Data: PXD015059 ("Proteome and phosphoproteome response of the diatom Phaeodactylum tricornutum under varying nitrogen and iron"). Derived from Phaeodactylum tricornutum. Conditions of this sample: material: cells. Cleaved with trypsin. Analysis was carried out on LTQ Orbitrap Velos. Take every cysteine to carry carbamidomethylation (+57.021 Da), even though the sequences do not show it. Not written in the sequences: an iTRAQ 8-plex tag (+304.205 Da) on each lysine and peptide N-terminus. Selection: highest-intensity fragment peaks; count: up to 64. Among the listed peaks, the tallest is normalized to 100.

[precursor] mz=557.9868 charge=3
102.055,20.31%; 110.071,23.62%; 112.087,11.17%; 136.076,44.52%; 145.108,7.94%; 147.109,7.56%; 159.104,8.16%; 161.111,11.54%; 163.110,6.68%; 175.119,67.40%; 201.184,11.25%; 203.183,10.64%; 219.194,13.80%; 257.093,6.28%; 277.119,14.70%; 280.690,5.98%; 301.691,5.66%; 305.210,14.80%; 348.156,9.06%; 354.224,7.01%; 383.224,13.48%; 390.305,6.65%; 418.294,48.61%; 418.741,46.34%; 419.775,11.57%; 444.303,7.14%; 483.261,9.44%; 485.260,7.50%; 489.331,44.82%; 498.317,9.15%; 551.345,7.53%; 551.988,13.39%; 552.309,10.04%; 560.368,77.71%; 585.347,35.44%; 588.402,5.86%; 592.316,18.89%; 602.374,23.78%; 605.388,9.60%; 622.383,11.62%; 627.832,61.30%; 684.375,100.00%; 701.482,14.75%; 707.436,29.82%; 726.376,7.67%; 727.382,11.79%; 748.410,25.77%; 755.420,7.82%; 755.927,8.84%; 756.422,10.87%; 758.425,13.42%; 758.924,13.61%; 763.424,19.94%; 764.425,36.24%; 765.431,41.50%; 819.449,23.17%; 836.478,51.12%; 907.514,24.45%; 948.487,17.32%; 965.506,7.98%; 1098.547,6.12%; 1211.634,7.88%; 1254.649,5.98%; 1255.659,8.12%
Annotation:
m/z 175.119: y(1)
m/z 444.303: y(3)
m/z 602.374: y(5)
m/z 301.691: y(5)(2+)
m/z 765.431: y(6)
m/z 383.224: y(6)(2+)
m/z 418.741: y(7)(2+)
m/z 965.506: y(8)
m/z 483.261: y(8)(2+)
m/z 592.316: y(10)(2+)
m/z 1254.649: y(11)
m/z 627.832: y(11)(2+)
m/z 418.294: b(1)
m/z 489.331: b(2)
m/z 560.368: b(3)
m/z 707.436: b(4)
m/z 836.478: b(5)
m/z 907.514: b(6)
m/z 498.317: y(4)-NH3
m/z 585.347: y(5)-NH3
m/z 748.410: y(6)-NH3
m/z 819.449: y(7)-NH3
m/z 948.487: y(8)-NH3
m/z 390.305: a(1)
m/z 551.988: p-H2O(3+)
m/z 552.309: p-NH3(3+)
m/z 277.119: int. FE
m/z 348.156: int. AFE
m/z 102.055: immonium E
m/z 112.087: immonium R-NH3
m/z 136.076: immonium Y
m/z 305.210: cleaved tag
m/z 1255.659: y(11) isotope
Best hit: IAAFEAYSAIRR, 0.99
PTMs: only the fixed ones | Matched intensity: 66% | Bonds covered: 9 of 11 | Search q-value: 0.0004 | Protein: ABC transporter (PHATRDRAFT_21548, B7G341) | Residues: 354-365 | Neutral mass: 1670.939 Da